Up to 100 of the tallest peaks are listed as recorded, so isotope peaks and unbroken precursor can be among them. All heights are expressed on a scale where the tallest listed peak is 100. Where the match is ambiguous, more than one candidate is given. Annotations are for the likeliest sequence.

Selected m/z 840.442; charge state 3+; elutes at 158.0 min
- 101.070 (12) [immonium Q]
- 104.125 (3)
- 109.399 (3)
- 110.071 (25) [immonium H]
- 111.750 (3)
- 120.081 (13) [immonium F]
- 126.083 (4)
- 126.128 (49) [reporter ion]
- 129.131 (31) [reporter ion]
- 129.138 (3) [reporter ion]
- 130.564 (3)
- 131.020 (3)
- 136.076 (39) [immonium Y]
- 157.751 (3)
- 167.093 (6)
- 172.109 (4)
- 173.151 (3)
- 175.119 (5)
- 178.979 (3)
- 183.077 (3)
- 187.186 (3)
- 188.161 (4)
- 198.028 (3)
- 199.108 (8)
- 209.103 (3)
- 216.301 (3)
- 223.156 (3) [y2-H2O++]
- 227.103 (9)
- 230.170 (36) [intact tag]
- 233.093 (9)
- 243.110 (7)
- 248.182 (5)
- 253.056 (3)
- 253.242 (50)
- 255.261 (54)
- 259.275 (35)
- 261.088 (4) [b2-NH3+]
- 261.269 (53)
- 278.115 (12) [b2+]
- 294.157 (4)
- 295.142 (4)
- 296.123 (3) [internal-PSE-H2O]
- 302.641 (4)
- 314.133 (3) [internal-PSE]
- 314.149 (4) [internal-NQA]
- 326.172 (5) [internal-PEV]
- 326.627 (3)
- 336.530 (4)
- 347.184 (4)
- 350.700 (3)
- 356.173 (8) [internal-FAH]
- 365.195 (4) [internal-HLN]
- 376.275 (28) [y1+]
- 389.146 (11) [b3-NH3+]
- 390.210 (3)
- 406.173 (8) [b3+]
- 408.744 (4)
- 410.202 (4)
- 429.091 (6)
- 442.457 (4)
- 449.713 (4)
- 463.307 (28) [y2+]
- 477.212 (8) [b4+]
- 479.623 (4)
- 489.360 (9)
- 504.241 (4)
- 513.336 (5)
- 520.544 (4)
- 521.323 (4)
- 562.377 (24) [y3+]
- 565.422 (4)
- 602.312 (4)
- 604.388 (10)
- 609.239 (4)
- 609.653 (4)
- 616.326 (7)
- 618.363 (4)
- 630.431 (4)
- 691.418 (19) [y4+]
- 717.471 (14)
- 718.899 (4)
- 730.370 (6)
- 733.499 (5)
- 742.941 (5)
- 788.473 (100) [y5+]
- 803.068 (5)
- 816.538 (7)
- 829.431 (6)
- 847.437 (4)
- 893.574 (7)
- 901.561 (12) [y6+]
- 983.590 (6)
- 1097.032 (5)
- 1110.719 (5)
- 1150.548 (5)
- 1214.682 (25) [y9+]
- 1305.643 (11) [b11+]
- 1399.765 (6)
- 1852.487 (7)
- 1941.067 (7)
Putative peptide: YNQAVFFAHLNPSELPEVSK[+229.1629]
Probability correct: 99%
PTMs: a TMT 6/10/11-plex tag on K20; Formula: C114[13C]4H176N27[15N]O33; Theoretical neutral mass: 2518.3059 Da; Matched intensity: 50%; Cleavages seen: 10 of 19; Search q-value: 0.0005; Protein's organism: Mytilus galloprovincialis

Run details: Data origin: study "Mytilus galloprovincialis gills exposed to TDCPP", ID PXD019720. In terms of species, the sample is from Mytilus galloprovincialis. Experimental condition: run type: fraction series; material: gills; mixed conditions: control, solvent control (acetone) and TDCPP 10 µg/L at 7 and 28 days; extract: high pH reversed-phase peptide fraction; fraction: fraction 6. Cleaved with trypsin. Instrument for these spectra: LTQ Orbitrap Elite.